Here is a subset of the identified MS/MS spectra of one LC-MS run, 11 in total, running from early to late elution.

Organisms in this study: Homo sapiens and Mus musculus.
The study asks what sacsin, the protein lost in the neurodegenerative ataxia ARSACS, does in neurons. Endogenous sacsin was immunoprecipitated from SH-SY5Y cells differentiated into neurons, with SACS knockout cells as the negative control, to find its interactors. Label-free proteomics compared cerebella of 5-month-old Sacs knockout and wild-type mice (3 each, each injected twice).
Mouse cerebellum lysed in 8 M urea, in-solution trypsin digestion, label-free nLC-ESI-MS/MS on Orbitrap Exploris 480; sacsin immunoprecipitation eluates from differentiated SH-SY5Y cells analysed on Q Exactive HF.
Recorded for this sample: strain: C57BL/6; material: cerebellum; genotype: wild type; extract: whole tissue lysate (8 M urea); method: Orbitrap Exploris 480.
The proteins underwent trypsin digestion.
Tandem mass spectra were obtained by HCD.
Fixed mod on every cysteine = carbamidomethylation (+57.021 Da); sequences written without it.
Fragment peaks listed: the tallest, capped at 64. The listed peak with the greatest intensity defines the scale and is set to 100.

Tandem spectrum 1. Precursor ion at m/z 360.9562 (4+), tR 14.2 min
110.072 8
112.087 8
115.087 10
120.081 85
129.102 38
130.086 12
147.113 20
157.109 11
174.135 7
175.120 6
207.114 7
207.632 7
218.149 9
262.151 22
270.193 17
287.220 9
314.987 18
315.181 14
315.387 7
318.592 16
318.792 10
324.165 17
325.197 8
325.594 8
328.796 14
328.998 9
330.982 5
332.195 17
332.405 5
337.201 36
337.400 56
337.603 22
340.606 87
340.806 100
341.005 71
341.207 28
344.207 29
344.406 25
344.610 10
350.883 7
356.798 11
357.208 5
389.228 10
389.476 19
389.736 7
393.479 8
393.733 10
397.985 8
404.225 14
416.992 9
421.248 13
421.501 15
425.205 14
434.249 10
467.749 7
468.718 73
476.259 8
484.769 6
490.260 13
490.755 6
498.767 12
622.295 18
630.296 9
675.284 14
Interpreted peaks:
129.102: y(1)-H2O
147.113: y(1)
270.193: b(2)
332.195: y(3)
490.260: b(8)-NH3++
498.767: b(8)++
130.086: y(1)-NH3
434.249: b(7)++
218.149: y(2)
112.087: immonium R-NH3
Call: RLQAQRNELNAK
Match confidence: highly likely

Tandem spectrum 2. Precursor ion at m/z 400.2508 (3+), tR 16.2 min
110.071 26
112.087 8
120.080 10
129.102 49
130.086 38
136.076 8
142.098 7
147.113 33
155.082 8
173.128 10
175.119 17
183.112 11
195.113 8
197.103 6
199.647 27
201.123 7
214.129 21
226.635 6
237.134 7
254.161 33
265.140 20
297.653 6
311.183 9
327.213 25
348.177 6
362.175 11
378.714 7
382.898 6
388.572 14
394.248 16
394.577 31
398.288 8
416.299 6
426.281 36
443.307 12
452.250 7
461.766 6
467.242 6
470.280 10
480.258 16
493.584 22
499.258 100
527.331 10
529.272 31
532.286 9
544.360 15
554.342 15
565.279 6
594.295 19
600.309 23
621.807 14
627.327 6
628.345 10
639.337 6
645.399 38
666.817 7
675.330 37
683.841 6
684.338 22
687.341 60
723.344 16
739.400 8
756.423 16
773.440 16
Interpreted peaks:
129.102: y(1)-H2O
130.086: y(1)-NH3
645.399: y(5)
426.281: b(4)
147.113: y(1)
394.577: precursor-NH3+++
327.213: b(3)
214.129: b(2)
756.423: y(6)-NH3
394.248: precursor-H2O+++
544.360: y(4)
554.342: b(5)
470.280: b(8)++
527.331: y(4)-NH3
112.087: immonium R-NH3
398.288: y(3)-H2O
197.103: b(2)-NH3
461.766: b(8)-NH3++
416.299: y(3)
Call: GRLVQTQRLK
Match confidence: almost certain

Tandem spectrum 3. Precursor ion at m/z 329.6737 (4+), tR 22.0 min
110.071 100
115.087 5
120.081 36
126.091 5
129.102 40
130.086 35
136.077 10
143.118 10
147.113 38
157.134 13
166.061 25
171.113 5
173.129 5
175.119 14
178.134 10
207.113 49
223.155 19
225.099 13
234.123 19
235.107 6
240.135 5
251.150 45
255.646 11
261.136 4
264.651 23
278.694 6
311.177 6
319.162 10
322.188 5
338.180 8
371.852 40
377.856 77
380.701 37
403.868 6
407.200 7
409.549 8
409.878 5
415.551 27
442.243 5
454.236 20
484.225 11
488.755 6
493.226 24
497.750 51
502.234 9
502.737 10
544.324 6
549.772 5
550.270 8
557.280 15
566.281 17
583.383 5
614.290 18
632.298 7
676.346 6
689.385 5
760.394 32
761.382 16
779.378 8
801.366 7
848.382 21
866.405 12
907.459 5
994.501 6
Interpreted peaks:
110.071: immonium H
377.856: y(10)+++
497.750: y(9)++
207.113: int. SF-CO
251.150: int. LH
129.102: y(1)-H2O
147.113: y(1)
380.701: y(7)++
120.081: immonium F
130.086: y(1)-NH3
760.394: y(7)
415.551: y(11)+++
454.236: y(8)++
223.155: int. LH-CO
566.281: y(10)++
557.280: y(10)-H2O++
157.134: a(2)
225.099: int. HS
143.118: int. GI-CO
319.162: y(3)
338.180: int. LHS
994.501: y(9)
235.107: int. SF
907.459: y(8)
322.188: b(3)
171.113: int. GI
442.243: int. GIRD
Call: ALHSFGIRDGDK
Match confidence: almost certain

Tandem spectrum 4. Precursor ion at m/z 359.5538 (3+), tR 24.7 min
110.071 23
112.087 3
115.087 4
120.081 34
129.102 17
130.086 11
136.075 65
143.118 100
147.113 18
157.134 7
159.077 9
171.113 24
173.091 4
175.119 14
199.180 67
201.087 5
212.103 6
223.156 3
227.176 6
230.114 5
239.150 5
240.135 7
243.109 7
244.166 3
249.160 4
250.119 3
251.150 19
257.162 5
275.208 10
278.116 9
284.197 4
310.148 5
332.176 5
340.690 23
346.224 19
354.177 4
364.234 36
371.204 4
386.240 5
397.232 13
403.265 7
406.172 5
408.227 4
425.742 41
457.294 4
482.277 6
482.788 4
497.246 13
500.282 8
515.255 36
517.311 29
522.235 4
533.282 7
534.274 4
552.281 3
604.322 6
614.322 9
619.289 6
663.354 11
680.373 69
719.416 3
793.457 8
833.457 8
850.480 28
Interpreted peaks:
143.118: int. IG-CO
680.373: y(5)
199.180: a(2)
136.075: immonium Y
425.742: y(7)++
517.311: y(4)
850.480: y(7)
171.113: int. IG
340.690: y(5)++
147.113: y(1)
129.102: y(1)-H2O
397.232: y(6)++
130.086: y(1)-NH3
275.208: y(2)
278.116: int. YN
500.282: y(4)-NH3
833.457: y(7)-NH3
793.457: y(6)
243.109: int. NQ
403.265: y(3)
227.176: b(2)
386.240: y(3)-NH3
406.172: int. YNQ
332.176: y(5)-NH3++
257.162: int. QK
284.197: b(3)
371.204: int. NQK
250.119: int. YN-CO
Call: LIGLYNQKK
Match confidence: almost certain

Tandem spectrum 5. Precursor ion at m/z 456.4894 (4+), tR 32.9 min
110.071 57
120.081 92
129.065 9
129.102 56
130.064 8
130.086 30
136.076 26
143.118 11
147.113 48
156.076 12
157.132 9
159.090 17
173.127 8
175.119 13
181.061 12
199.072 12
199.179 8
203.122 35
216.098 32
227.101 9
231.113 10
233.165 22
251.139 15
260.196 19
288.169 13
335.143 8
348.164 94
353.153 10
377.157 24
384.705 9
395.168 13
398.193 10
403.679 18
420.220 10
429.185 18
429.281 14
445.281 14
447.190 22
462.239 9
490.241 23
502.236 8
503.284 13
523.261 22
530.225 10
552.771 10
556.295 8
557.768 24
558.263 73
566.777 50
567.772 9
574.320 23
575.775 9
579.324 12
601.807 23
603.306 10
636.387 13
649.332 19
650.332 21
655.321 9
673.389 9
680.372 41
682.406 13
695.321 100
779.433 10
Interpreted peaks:
110.071: immonium H
129.102: y(1)-H2O
566.777: b(10)-H2O++
147.113: y(1)
130.086: y(1)-NH3
377.157: b(3)-H2O
601.807: y(11)++
574.320: y(5)
490.241: b(4)-H2O
523.261: b(9)-H2O++
260.196: y(2)
445.281: y(4)
395.168: b(3)
673.389: y(6)
575.775: b(10)++
Call: EQHLLGDRNSVENALK
Match confidence: highly likely

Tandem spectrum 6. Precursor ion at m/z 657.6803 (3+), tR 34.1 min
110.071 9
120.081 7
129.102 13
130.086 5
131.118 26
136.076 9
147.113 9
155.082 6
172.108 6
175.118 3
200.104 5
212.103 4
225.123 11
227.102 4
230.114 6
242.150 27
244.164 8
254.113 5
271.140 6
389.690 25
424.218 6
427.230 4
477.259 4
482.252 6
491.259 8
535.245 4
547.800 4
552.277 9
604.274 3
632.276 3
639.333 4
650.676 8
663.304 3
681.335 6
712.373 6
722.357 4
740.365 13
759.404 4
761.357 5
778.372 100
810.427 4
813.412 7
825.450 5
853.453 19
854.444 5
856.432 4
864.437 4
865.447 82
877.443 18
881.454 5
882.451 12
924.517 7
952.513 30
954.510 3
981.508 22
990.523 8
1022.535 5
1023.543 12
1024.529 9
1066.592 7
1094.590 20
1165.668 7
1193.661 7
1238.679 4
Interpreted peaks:
778.372: y(7)
865.447: y(17)++
242.150: b(2)
389.690: y(7)++
981.508: b(10)
1094.590: b(11)
877.443: y(8)
129.102: y(1)-H2O
225.123: b(2)-NH3
147.113: y(1)
136.076: immonium Y
552.277: y(5)
990.523: y(9)
491.259: b(10)++
1165.668: a(12)
1193.661: b(12)
1066.592: a(11)
482.252: b(10)-H2O++
424.218: y(4)
130.086: y(1)-NH3
227.102: int. PE
864.437: b(9)-H2O
535.245: y(5)-NH3
759.404: y(15)++
547.800: b(11)++
663.304: y(6)-H2O
Call: LQPDRGAGSVLVPEQGGYK
Match confidence: almost certain

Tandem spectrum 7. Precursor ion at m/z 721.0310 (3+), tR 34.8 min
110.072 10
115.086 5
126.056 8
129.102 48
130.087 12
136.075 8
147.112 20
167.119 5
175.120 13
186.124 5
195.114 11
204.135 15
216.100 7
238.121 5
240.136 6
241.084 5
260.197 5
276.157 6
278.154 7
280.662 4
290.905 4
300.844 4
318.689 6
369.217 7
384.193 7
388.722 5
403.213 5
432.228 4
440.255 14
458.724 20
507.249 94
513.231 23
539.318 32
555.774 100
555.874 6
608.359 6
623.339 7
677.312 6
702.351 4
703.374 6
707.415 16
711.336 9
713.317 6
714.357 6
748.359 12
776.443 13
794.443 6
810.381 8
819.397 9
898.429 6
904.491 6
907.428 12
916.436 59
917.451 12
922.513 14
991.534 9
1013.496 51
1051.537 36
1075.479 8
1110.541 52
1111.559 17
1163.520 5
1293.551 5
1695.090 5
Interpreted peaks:
555.774: y(12)++
507.249: y(11)++
916.436: y(10)
1110.541: y(12)
1013.496: y(11)
129.102: y(1)-H2O
1051.537: b(11)
539.318: b(6)
513.231: int. PASQE
458.724: y(10)++
147.112: y(1)
707.415: b(8)
204.135: y(2)
440.255: int. PSALA
922.513: b(10)
776.443: b(9)-H2O
748.359: y(8)
130.087: y(1)-NH3
195.114: int. PP
819.397: y(9)
369.217: int. PSAL
216.100: int. SQ
240.136: int. APA
677.312: y(7)
904.491: b(10)-H2O
794.443: b(9)
898.429: y(10)-H2O
186.124: y(2)-H2O
167.119: int. PP-CO
Call: VPSALAPASQEPPPAASAEADGK
Match confidence: almost certain

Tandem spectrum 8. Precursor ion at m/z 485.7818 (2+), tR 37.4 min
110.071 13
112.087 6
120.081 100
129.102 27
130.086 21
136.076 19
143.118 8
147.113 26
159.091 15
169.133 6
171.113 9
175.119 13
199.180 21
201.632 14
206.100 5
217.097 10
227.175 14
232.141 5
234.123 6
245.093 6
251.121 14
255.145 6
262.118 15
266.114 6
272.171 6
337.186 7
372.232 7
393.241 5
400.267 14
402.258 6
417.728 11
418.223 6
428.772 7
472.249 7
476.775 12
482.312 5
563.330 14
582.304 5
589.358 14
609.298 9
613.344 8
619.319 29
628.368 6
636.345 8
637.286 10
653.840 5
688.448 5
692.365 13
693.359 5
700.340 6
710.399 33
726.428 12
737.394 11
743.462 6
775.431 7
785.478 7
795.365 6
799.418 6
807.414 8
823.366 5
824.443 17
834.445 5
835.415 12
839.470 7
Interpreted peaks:
129.102: y(1)-H2O
147.113: y(1)
130.086: y(1)-NH3
824.443: b(8)
589.358: y(5)
476.775: precursor-H2O++
807.414: b(8)-NH3
785.478: y(7)
266.114: b(3)-NH3
255.145: a(3)
693.359: b(7)-H2O
393.241: y(7)++
Call: QGPVDLTLK
Match confidence: highly likely

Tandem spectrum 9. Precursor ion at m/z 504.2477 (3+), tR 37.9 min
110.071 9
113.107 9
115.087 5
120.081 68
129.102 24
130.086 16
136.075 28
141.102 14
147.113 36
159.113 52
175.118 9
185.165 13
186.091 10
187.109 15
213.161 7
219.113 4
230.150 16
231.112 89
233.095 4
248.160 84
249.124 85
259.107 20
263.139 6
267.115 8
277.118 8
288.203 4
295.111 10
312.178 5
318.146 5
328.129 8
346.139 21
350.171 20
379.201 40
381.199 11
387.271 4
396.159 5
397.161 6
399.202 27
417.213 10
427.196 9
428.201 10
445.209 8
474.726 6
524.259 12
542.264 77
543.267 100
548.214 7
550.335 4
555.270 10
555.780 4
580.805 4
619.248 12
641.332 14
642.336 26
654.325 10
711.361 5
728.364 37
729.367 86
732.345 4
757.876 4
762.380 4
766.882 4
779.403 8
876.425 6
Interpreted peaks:
136.075: immonium Y
619.248: b(5)
381.199: y(6)-H2O++
175.118: y(1)
779.403: y(6)
548.214: b(4)
387.271: y(3)
762.380: y(6)-NH3
288.203: y(2)
550.335: y(4)
Call: RM[+15.9949]EDALDNYVIR
Match confidence: highly likely
Likely also present: EFSVYMTK (2+), giving y(1) 147.113, y(2) 248.160, b(2) 277.118, y(3) 379.201, y(4) 542.264, y(5) 641.332, y(6) 728.364

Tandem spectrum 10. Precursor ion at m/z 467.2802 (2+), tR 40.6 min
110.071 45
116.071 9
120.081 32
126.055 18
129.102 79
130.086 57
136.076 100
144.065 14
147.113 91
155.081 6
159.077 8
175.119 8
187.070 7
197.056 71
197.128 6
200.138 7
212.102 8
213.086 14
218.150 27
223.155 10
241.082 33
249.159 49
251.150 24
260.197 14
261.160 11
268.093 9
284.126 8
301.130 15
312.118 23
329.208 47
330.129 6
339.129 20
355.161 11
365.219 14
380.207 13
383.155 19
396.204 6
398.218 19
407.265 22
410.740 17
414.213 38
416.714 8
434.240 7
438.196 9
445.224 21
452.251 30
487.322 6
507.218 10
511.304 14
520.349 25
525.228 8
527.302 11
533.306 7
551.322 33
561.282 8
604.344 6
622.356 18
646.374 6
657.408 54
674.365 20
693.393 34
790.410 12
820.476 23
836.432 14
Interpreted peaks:
136.076: immonium Y
147.113: y(1)
129.102: y(1)-H2O
130.086: y(1)-NH3
657.408: y(5)
249.159: a(2)
329.208: y(5)++
110.071: immonium H
414.213: b(3)
120.081: immonium F
520.349: y(4)
251.150: int. HL
820.476: y(6)
407.265: y(3)
674.365: b(5)
398.218: int. HLF
410.740: y(6)++
301.130: int. YH
260.197: y(2)
511.304: int. HLFL
261.160: int. LF
527.302: b(4)
223.155: int. HL-CO
561.282: int. YHLF
646.374: a(5)
396.204: b(3)-H2O
Call: LYHLFLK
Match confidence: almost certain

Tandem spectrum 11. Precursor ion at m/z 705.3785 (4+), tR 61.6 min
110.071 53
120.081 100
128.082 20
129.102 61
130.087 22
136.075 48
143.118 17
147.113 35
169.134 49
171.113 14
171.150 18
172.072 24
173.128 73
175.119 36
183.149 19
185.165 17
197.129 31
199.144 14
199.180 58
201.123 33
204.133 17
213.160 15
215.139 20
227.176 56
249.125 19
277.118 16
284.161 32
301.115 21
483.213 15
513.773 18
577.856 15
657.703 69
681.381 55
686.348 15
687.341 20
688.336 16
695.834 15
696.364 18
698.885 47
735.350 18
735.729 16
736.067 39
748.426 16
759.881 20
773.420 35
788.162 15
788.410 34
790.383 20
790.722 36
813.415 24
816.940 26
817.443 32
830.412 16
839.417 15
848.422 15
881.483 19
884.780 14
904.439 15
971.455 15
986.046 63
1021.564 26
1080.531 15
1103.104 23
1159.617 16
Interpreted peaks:
173.128: a(2)
657.703: y(20)+++
986.046: y(20)++
681.381: y(21)+++
110.071: immonium H
136.075: immonium Y
698.885: y(15)++
736.067: y(22)+++ isotope
175.119: y(1)
773.420: y(23)+++
201.123: b(2)
817.443: y(17)++ isotope
816.940: y(17)++
1021.564: y(21)++
1103.104: y(22)++
301.115: int. NGE
513.773: y(11)++
735.729: y(22)+++
830.412: b(8)-H2O
748.426: y(16)++
1159.617: y(23)++
483.213: b(5)-H2O
848.422: b(8)
Call: SINGELYAPLQHVSAVLPGGAADRAGVR
Match confidence: highly likely